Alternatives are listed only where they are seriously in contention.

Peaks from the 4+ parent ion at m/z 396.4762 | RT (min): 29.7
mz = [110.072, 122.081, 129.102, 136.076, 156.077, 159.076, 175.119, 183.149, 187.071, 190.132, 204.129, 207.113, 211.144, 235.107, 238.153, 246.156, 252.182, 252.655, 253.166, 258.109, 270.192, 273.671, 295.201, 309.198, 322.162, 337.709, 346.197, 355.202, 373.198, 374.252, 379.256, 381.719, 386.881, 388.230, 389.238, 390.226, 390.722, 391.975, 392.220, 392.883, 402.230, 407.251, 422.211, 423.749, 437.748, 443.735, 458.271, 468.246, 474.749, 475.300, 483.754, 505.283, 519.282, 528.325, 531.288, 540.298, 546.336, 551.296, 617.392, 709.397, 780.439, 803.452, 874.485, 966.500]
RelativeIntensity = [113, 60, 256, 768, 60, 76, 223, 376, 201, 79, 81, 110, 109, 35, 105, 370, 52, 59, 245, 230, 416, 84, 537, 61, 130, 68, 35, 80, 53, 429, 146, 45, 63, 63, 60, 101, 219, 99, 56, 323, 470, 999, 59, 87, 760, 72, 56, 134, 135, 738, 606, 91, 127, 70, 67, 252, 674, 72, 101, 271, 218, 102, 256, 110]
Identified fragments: Imm-H 110.07, Imm-Y 136.08, int GE-CO 159.08, y_1 175.12, int PL-CO 183.15, int GE 187.07, b_3++ 204.13, int AY-CO 207.11, int PL 211.14, int AY 235.11, y_4++ 238.15, y_2 246.16, b_2-H2O 252.18, b_4++ 252.66, b_2-NH3 253.17, int GEA 258.11, b_2 270.19, y_5++ 273.67, b_5++ 309.20, b_6++ 337.71, y_6-H2O++ 346.20, y_6++ 355.20, y_3 374.25, a_3 379.26, y_7-H2O++ 381.72, b_3-H2O 389.24, b_3-NH3 390.23, y_7++ 390.72, prec-H2O++++ 391.98, prec-NH3++++ 392.22, y_11+++ 392.88, b_7++ 402.23, b_3 407.25, b_8++ 437.75, y_4-NH3 458.27, int PLGEA 468.25, y_9-H2O++ 474.75, y_4 475.30, y_9++ 483.75, b_9++ 519.28, y_5-H2O 528.33, y_10-H2O++ 531.29, y_10++ 540.30, y_5 546.34, b_5 617.39, y_6 709.40, y_7 780.44, b_7 803.45, b_8 874.49, y_9 966.50
Sequences that fit:
#1 LRHPLGEAYATKAR	99%
Precursor error: +1.1 ppm; Share of listed intensity explained: 87%; Cleavages seen: 12 of 13; Taxon: Homo sapiens; Residues the ladder does not order: L1-R2

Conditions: The sample was prepared from Homo sapiens. The proteins had been digested by trypsin. Fragmentation was done with HCD.